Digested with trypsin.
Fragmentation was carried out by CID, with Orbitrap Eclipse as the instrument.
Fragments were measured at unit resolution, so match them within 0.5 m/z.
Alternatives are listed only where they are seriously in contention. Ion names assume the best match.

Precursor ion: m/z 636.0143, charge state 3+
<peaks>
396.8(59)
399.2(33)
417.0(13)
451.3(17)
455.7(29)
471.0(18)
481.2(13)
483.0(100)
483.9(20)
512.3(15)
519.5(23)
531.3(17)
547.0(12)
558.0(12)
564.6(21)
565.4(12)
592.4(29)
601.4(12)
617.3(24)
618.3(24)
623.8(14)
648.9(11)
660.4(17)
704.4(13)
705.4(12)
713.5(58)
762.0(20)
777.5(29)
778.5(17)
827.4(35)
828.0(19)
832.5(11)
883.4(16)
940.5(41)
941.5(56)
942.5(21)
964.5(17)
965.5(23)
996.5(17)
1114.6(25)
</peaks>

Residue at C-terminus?
Histidine (H).

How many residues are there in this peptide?
Number of residues: 13.

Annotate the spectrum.
b4^2+ = 399.2, b5^2+ = 455.7, y4 = 481.2, b6^2+ = 512.3, b7^2+ or y5-H2O = 592.4, y10^2+ = 623.8, b8^2+ = 648.9, b3 = 660.4, b9-H2O^2+ = 704.4, b9^2+ = 713.5, b10^2+ = 762.0, b11^2+ = 827.4, y7 = 883.4, y8 = 996.5

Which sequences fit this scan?
1) (tmtpro)-EIIHLLC(cam)IEPMPH (almost certain, 99%)

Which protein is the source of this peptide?
E3 ubiquitin-protein ligase UBR1 (UBR1, Q8IWV7), residues 771 to 783.